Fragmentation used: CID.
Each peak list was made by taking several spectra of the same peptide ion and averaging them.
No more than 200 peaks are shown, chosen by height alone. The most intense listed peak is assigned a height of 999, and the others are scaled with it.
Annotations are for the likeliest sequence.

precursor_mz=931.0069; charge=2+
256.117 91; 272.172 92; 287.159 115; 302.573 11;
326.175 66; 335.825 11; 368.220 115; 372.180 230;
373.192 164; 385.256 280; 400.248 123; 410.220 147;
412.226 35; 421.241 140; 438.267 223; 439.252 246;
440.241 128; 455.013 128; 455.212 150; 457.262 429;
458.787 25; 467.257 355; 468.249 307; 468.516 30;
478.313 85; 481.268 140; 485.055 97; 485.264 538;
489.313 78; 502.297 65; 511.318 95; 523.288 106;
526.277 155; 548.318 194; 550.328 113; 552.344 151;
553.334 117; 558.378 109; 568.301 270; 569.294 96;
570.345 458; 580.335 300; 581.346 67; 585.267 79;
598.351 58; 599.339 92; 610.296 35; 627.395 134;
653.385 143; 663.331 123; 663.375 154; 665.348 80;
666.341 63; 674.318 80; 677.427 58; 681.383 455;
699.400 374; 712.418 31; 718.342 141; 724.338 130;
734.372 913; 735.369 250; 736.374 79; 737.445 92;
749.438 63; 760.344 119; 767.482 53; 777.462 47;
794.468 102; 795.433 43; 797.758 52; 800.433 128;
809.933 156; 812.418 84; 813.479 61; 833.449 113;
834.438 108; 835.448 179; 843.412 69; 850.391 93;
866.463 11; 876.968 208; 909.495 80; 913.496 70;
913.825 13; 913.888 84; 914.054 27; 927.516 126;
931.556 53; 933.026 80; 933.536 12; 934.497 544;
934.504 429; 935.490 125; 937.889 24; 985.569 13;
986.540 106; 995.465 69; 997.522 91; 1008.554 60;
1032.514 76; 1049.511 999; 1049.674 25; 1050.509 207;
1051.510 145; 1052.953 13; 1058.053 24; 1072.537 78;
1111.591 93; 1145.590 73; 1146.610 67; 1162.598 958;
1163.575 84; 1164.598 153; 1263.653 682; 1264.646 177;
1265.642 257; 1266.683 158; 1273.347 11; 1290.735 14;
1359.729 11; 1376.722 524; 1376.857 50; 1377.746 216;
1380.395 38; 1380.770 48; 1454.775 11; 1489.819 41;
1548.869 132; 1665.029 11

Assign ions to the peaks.
272.17 y2, 385.26 y3, 548.32 y4, 663.33 y5, 734.37 y6, 833.45 y7, 934.50 y8, 1049.51 y9, 1162.60 y10, 1263.65 y11, 1376.72 y12, 1489.82 y13, 372.18 b5, 485.26 b6, 598.35 b7, 699.40 b8, 927.52 b10, 368.22 y3-NH3, 1032.51 y9-NH3, 1145.59 y10-NH3, 1359.73 y12-NH3, 800.43 y15-H2O 2+, 467.26 b6-H2O, 580.34 b7-H2O, 681.38 b8-H2O, 794.47 b9-H2O, 909.50 b10-H2O, 581.35 b7-H2O isotope, 735.37 y6 isotope, 736.37 y6 2nd isotope, 935.49 y8 isotope, 1050.51 y9 isotope, 1051.51 y9 2nd isotope, 1146.61 y10-NH3 isotope, 1264.65 y11 isotope, 1265.64 y11 2nd isotope, 1377.75 y12 isotope

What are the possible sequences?
#1 GSVAGILTLDTVADYLPR 99%

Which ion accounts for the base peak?
The m/z 1049.511 peak is y9, meaning the last 9 residues (DTVADYLPR), charge 1+.

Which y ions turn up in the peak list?
y2, y3, y4, y5, y6, y7, y8, y9, y10, y11, y12 and y13.

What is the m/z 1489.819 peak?
It is y13 at m/z 1489.819: the last 13 residues (ILTLDTVADYLPR), charge 1+.

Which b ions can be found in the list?
b5, b6, b7, b8 and b10.